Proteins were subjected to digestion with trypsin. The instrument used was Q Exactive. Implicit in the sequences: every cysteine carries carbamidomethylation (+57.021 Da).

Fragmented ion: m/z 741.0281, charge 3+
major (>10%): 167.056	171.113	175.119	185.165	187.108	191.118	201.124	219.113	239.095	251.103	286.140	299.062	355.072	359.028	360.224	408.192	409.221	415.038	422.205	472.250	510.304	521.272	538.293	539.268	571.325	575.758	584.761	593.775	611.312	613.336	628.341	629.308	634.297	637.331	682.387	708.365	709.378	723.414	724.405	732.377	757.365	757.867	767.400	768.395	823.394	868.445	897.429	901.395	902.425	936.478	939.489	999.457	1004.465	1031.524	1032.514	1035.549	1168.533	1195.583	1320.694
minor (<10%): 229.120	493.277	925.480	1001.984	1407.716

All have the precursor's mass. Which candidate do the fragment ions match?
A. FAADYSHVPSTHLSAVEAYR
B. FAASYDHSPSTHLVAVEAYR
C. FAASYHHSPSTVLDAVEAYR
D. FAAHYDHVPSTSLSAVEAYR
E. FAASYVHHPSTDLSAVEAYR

C
Matches among the b and y ions: 7 for A, 7 for B, 14 for C, 7 for D and 7 for E.

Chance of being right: 99%
Ion assignments: 175.119 (y1), 191.118 (a2), 219.113 (b2), 286.140 (internal PST), 409.221 (y3), 584.761 (b11-H2O 2+), 593.775 (b11 2+), 634.297 (b12-H2O 2+), 637.331 (y5), 708.365 (y6), 757.365 (b14 2+), 757.867 (b14 2+ 13C), 823.394 (y7), 901.395 (b8), 936.478 (y8), 1001.984 (y18 2+), 1035.549 (y9), 1320.694 (y12), 1407.716 (y13)